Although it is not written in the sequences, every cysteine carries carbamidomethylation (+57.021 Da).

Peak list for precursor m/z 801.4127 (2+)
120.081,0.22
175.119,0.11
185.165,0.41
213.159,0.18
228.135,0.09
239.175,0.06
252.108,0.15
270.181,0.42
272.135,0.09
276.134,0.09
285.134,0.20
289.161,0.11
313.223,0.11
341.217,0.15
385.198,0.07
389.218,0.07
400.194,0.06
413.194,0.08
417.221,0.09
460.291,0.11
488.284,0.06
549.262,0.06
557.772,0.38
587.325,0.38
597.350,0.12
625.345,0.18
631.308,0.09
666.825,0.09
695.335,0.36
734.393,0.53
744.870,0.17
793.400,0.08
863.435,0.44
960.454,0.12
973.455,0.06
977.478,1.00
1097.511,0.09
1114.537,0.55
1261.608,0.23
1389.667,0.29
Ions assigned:
| m/z | ion |
|---|---|
| 120.081 | immonium F |
| 175.119 | y1 |
| 185.165 | a2 |
| 213.159 | b2 |
| 228.135 | VGA internal |
| 252.108 | HN internal |
| 270.181 | b3 |
| 272.135 | y2-NH3 |
| 276.134 | GAF internal |
| 285.134 | FH internal |
| 289.161 | y2 |
| 313.223 | a4 |
| 341.217 | b4 |
| 400.194 | y3-NH3 |
| 413.194 | GAFH internal |
| 417.221 | y3 |
| 460.291 | a5 |
| 488.284 | b5 |
| 549.262 | y9-NH3++ |
| 557.772 | y9++ |
| 587.325 | y5 |
| 597.350 | a6 |
| 625.345 | b6 |
| 631.308 | y10++ |
| 666.825 | y11++ |
| 695.335 | y12++ |
| 734.393 | y6 |
| 744.870 | y13++ |
| 863.435 | y7 |
| 960.454 | y8-NH3 |
| 977.478 | y8 |
| 1097.511 | y9-NH3 |
| 1114.537 | y9 |
| 1261.608 | y10 |
| 1389.667 | y12 |
Match: LVGAFHNEFGLQNR - 99%
Molecular formula: C72H108N22O20; Monoisotopic mass: 1600.8110 Da; Precursor error: -0.1 ppm; Share of listed intensity explained: 96%; Bonds covered: 12 of 13; Organism: Dicentrarchus labrax; Order not fixed by the main ion series: G10-L11

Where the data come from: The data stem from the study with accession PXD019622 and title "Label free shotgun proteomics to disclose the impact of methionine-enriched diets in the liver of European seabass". Sample organism: Dicentrarchus labrax. Sample conditions: material: liver; time: 85 days of feeding. Peptides were produced with trypsin as the protease. MS used: Q Exactive.